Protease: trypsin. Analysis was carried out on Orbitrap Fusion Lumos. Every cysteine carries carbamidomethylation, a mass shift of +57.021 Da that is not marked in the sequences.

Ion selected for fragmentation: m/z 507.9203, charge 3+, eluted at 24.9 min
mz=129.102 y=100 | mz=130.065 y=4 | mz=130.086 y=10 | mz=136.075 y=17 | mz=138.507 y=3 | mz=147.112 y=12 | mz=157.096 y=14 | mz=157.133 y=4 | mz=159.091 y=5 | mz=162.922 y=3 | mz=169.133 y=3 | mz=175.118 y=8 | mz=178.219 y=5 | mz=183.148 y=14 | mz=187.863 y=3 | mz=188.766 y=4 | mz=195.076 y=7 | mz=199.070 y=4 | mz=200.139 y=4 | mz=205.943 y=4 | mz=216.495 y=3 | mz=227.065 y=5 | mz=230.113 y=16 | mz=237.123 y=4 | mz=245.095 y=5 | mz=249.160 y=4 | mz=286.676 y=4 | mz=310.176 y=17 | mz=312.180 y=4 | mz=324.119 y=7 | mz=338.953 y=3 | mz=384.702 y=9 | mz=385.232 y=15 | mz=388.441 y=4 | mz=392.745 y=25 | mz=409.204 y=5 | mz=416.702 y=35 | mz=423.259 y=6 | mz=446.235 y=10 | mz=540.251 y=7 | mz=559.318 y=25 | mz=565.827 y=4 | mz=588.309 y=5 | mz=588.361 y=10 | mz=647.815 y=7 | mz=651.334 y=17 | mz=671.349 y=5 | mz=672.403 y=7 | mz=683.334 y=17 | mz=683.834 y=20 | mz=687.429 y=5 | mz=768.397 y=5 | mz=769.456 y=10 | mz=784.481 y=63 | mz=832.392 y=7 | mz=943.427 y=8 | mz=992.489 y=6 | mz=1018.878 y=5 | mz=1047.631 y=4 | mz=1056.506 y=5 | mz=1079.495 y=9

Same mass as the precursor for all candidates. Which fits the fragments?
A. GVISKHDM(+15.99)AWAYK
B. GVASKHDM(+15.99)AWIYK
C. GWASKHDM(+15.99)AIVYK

B.

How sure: 99%
Annotation: 129.102 (a2); 130.086 (y1-NH3); 136.075 (Imm-Y); 147.112 (y1); 157.096 (b2); 159.091 (Imm-W); 200.139 (a3); 310.176 (y2); 423.259 (y3); 540.251 (y8^2); 647.815 (y10^2); 651.334 (y11-CH4SO^2); 683.334 (y11^2); 683.834 (y11^2 13C); 1079.495 (y8)